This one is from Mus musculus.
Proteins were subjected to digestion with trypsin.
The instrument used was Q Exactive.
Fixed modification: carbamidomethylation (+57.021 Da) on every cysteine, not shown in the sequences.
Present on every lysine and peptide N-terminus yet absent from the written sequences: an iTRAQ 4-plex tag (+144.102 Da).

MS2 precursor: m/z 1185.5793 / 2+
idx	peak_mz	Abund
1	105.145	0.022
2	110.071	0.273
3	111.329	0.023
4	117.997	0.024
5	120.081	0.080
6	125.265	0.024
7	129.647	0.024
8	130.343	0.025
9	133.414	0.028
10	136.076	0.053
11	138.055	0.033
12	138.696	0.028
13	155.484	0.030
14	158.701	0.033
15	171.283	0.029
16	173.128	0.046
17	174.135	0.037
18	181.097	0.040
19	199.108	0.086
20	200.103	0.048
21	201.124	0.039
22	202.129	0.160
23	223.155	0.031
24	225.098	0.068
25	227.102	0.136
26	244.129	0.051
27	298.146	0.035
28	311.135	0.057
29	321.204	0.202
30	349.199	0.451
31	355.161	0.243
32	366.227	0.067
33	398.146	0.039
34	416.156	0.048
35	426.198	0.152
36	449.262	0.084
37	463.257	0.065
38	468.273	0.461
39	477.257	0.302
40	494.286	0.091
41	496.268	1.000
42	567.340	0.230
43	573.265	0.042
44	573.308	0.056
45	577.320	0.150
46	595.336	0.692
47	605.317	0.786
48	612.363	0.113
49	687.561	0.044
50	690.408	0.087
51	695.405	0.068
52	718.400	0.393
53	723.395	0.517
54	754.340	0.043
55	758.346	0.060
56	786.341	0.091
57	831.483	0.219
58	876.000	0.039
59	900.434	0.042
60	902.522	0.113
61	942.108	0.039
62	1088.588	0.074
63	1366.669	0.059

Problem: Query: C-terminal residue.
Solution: Y, that is, tyrosine.

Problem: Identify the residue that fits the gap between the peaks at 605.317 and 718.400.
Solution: Peak-to-peak difference 113.083; matches leucine or isoleucine (L/I), residue mass 113.084.

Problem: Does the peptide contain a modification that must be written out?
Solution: Negative.

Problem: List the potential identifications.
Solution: GFQQILAGEYDHLPEQAFY (confidence 0.99)

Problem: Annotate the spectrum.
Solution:
| m/z | ion |
|---|---|
| 110.071 | H immonium |
| 120.081 | F immonium |
| 136.076 | Y immonium |
| 174.135 | a1 |
| 202.129 | b1 |
| 321.204 | a2 |
| 349.199 | b2 |
| 355.161 | internal-PEQ |
| 416.156 | internal-YDH |
| 426.198 | internal-PEQA |
| 449.262 | a3 |
| 477.257 | b3 |
| 573.265 | internal-PEQAF |
| 577.320 | a4 |
| 605.317 | b4 |
| 690.408 | a5 |
| 718.400 | b5 |
| 754.340 | y6 |
| 831.483 | b6 |
| 902.522 | b7 |
| 1088.588 | b9 |
| 1366.669 | b11 |

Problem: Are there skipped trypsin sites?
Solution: No.